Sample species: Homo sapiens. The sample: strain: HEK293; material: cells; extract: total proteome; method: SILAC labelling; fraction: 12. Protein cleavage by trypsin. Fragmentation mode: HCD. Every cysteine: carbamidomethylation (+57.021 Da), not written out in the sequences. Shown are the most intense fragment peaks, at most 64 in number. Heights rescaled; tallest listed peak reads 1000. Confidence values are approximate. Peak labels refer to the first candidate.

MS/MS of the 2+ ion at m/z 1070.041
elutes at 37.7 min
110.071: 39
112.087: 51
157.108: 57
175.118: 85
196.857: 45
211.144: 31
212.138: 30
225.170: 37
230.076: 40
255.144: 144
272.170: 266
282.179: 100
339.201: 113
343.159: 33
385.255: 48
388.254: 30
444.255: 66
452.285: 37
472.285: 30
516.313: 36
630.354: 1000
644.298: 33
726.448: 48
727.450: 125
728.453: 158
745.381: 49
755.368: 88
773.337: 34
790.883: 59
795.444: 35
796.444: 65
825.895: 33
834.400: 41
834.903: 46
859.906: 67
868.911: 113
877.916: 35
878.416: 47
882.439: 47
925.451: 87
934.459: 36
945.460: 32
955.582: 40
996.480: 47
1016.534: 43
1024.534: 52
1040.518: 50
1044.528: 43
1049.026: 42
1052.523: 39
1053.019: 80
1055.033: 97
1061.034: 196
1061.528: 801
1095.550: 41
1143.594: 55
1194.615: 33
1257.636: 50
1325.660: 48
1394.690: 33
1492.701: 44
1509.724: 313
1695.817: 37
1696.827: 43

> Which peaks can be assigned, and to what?
y1 +R 175.12
y2 +P 272.17
y3 +I 385.26
y4 +S 472.29
y6 +AS 630.35
y7 +D 745.38
y8 +H 882.44
y9 +N 996.48
y10 +V 1095.55
y11 +V 1194.62
y12 +M 1325.66
y15 +PCI 1695.82
b4 444.26
b8 945.46
b9 +V 1044.53
b10 +V 1143.59
b11 +N 1257.64
b12 +H 1394.69
b13 +D 1509.72
b13++ 755.37
b14++ +A 790.88
b15++ +S 834.40
b16++ +S 877.92
b17++ +I 934.46
y1-H2O 157.11
y2-NH3 255.14
b13-NH3 1492.70
b16-H2O++ 868.91
b17-H2O++ 925.45
a9 1016.53
prec-H2O++ 1061.03
prec-NH3++ 1061.53
IP internal 211.14
H immonium 110.07
R-NH3 immonium 112.09
b15++ M+1 834.90
b16++ M+1 878.42
y15 M+1 1696.83

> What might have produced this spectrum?
RLSSPCIMVVNHDASSIPR (0.99)

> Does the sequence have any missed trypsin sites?
The number of missed sites is 1: after R1.

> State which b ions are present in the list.
b4, b8, b9, b10, b11, b12, b13, b14, b15, b16 and b17.